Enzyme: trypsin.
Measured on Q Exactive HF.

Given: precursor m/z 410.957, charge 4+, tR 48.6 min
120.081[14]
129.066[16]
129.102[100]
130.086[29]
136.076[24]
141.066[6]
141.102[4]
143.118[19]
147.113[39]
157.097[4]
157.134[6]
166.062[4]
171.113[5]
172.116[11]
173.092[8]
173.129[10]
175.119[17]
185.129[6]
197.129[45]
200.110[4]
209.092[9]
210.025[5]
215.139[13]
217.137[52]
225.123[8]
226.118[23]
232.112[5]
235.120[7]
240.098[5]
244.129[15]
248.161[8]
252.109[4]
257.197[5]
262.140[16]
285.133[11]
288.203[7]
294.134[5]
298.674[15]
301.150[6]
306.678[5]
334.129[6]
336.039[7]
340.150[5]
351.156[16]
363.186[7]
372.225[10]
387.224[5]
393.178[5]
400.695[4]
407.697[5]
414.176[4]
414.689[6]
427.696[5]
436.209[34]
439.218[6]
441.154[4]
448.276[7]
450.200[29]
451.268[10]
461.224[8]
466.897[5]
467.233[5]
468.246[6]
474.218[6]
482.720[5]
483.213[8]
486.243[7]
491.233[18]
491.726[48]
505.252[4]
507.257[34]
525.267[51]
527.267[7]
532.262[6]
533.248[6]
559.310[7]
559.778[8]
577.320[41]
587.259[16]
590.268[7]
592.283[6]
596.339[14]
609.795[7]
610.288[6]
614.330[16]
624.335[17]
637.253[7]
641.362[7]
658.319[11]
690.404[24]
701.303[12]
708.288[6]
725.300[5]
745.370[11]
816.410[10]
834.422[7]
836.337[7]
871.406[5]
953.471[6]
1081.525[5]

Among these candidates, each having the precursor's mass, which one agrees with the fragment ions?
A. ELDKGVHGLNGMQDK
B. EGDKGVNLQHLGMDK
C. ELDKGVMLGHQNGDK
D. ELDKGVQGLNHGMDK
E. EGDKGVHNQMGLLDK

ELDKGVQGLNHGMDK, choice D.

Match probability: 0.99
Explained peaks:
129.102  y1-H2O
130.086  y1-NH3
147.113  y1
215.139  a2
225.123  b2-H2O
235.120  b4-NH3++
244.129  y2-H2O
262.140  y2
285.133  y5-H2O++
294.134  y5++
301.150  int. DKG
340.150  b3-H2O
351.156  y6++
393.178  y3
407.697  y7++
427.696  y8-NH3++
436.209  y8++
441.154  int. HGMD
450.200  y4
466.897  y13+++
467.233  y13+++ isotope
468.246  b4-H2O
491.233  y9-H2O++
491.726  y9-NH3++
525.267  b5-H2O
587.259  y5
624.335  b6-H2O
701.303  y6
871.406  y8
Apparently also in the isolation window: AEQPHQHAMYYLR (4+, m/z 411.70): y1 175.119, y2 288.203, y3 451.268, y4 614.330, y5 745.370, y6 816.410, y7 953.471, y8 1081.525